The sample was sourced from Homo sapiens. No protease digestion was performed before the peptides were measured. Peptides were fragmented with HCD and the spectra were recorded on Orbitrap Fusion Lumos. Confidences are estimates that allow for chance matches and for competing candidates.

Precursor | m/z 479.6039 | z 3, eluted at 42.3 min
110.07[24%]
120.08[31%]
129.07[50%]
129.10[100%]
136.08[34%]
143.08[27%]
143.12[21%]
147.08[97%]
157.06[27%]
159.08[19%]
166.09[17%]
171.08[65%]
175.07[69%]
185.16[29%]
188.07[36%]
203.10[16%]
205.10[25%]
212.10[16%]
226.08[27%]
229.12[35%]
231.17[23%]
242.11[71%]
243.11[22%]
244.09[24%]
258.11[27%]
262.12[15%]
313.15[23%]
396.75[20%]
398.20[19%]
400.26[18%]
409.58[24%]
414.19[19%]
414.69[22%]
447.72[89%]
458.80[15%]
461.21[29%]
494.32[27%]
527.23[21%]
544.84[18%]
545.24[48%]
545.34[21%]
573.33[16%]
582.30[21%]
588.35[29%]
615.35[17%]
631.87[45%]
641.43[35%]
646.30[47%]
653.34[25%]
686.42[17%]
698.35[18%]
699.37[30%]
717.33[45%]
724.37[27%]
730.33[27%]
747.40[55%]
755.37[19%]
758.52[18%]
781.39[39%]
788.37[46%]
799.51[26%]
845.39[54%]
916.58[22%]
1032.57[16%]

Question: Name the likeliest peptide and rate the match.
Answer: {"SSSSTASASAKKIIV": 0.99}

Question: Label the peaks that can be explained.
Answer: 147.08 is a2 | 157.06 is b2-H2O | 175.07 is b2 | 231.17 is y2 | 244.09 is b3-H2O | 458.80 is y9^2+ | 494.32 is y10^2+ | 544.84 is y11^2+ | 545.34 is y11^2+ iso1 | 588.35 is y12^2+ | 631.87 is y13^2+ | 758.52 is y7 | 916.58 is y9

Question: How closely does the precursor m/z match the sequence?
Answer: Against the calculated m/z of 479.6034, the error is +1.1 ppm.

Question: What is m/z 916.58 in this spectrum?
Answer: The m/z 916.58 peak is y9, meaning the last 9 residues (SASAKKIIV), charge 1+.